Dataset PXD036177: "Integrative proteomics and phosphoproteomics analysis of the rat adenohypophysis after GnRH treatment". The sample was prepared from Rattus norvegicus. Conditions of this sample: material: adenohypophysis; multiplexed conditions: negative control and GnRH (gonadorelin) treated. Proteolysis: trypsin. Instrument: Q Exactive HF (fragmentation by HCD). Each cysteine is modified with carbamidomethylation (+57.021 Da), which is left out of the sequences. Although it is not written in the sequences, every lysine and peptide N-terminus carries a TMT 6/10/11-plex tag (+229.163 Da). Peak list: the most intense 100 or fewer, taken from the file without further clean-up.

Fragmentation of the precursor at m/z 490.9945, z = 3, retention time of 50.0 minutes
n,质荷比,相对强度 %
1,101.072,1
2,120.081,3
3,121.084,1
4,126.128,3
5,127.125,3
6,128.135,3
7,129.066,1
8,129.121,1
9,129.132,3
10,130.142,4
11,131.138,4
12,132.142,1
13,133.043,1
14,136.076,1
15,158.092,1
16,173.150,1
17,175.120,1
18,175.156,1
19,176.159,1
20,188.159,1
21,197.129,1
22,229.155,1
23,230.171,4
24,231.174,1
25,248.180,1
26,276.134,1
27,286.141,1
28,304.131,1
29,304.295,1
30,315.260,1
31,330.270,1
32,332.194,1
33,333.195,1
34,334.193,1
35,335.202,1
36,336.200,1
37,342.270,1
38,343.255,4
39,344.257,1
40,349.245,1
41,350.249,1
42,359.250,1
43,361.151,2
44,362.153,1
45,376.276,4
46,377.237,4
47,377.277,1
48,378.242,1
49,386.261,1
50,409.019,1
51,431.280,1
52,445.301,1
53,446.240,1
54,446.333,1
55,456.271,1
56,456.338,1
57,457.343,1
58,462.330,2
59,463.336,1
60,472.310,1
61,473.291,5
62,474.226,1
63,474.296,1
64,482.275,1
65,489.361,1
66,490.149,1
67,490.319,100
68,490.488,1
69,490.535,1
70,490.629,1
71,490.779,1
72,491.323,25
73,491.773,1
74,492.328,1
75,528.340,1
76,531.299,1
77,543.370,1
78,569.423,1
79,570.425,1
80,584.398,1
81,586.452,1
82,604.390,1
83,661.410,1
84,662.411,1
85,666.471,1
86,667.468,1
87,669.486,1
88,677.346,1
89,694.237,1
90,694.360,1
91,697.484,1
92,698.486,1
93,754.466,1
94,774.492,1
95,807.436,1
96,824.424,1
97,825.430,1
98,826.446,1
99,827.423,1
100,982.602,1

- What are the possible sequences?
    ILLQIGDIK | very strong

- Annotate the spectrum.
  intact tag (230.17) | y1 (376.28) | b1 (343.26) | reporter (130.14) | reporter (131.14) | reporter (126.13) | reporter (128.14) | reporter (129.13) | reporter (127.13) | b4 (697.48) | b2 (456.34) | b3 (569.42) | y4 (661.41) | a1 (315.26) | y2 (489.36) | b1 M+1 (344.26) | b4 M+1 (698.49) | imm Q (101.07) | y1 M+1 (377.28) | y3 (604.39) | b3 M+1 (570.43) | y4 M+1 (662.41) | b2 M+1 (457.34) | intact tag M+1 (231.17) | y5 (774.49) | int. IGD (286.14) | a4 (669.49) | y1-NH3 (359.25) | reporter M+1 (132.14)

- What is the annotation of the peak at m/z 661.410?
  At m/z 661.410: y4, corresponding to the last 4 residues (GDIK), charge 1+.